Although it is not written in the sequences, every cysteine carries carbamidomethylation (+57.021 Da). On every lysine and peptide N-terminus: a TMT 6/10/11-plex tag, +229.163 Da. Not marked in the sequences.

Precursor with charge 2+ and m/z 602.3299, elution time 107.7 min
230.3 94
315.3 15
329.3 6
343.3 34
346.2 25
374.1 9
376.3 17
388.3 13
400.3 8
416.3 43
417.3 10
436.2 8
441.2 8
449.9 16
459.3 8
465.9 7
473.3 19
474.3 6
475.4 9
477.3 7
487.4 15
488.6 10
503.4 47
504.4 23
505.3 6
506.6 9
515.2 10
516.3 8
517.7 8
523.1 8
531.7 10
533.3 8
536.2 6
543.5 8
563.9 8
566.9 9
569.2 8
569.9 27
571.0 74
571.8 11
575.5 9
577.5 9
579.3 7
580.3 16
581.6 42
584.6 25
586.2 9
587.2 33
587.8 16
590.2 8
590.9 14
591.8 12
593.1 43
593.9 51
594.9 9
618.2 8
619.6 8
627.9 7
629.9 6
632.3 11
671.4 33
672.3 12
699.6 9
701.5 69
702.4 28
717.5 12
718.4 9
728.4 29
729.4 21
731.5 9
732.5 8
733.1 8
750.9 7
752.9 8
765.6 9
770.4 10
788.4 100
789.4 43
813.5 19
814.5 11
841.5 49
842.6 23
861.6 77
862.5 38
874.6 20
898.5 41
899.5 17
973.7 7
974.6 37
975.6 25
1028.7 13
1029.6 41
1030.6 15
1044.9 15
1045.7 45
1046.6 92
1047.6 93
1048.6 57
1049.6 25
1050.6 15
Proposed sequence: WSPAGIGMR
Chance of being right: 99%
Cleavages seen: 7 of 8; From protein: Neuropilin-2 (NRP2, O60462); Precursor neutral mass: 1202.645 Da; Residues the ladder does not order: P3-A4
Fragment matches: 533.3: y5, 701.5: y7, 788.4: y8, 416.3: b1, 503.4: b2, 671.4: b4, 728.4: b5, 841.5: b6, 898.5: b7, 1029.6: b8, 346.2: y3-17, 770.4: y8-18, 388.3: a1, 475.4: a2, 593.1: prec-18(2+), 417.3: b1 isotope, 672.3: b4 isotope, 702.4: y7 isotope, 789.4: y8 isotope, 842.6: b6 isotope, 899.5: b7 isotope, 1030.6: b8 isotope

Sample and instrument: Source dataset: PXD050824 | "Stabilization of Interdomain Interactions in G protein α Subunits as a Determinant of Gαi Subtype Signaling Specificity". The biological material was derived from Homo sapiens. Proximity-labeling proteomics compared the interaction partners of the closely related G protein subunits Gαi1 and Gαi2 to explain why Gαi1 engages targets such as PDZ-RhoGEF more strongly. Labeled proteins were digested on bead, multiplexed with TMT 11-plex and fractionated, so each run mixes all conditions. Proteins were subjected to digestion with trypsin. The instrument in this experiment was Orbitrap Fusion; ions were fragmented by CID. The fragment scans are low resolution (about ±0.5 m/z).